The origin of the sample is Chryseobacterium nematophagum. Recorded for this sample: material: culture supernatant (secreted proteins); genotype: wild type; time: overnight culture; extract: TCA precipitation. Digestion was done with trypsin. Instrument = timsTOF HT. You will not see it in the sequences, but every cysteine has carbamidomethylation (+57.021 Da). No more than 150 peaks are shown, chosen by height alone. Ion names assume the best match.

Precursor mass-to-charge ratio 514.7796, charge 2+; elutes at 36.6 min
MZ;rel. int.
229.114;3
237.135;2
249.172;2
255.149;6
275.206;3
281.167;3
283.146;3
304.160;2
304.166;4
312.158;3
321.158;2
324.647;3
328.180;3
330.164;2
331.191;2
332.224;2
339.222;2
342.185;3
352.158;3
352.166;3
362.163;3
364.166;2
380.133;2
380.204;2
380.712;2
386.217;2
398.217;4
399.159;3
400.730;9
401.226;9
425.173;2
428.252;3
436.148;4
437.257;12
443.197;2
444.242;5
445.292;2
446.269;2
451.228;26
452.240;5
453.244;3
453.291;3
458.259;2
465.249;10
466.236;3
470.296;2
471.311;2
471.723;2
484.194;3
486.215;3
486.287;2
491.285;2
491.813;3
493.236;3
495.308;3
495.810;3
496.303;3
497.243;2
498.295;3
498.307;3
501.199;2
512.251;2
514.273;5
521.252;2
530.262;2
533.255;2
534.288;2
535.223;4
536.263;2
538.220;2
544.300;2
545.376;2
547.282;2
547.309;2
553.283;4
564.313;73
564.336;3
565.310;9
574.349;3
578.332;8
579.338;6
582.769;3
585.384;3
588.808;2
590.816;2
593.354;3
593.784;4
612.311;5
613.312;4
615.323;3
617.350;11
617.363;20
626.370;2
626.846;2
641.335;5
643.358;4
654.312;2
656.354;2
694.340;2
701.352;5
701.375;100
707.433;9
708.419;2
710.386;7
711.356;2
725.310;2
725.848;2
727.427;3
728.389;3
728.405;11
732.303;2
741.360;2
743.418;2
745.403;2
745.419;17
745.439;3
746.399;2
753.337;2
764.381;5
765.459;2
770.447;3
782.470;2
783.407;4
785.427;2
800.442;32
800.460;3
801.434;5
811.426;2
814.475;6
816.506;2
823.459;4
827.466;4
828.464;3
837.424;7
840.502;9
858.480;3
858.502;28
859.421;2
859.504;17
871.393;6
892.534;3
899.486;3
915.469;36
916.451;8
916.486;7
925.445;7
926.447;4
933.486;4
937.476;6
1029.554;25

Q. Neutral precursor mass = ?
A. From (m/z − 1.00728) × 2 we get 1027.545 Da.

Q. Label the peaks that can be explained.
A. 304.166: y2, 451.228: y3, 564.313: y4, 701.375: y5, 800.442: y6, 400.730: y6^2, 915.469: y7, 229.114: b2, 465.249: b4, 578.332: b5, 547.282: y4-NH3, 342.185: y5-H2O^2, 783.407: y6-NH3, 237.135: internal VH, 398.217: internal HLF, 579.338: b5 13C

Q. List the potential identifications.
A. LDVHLFER
Probability: 0.99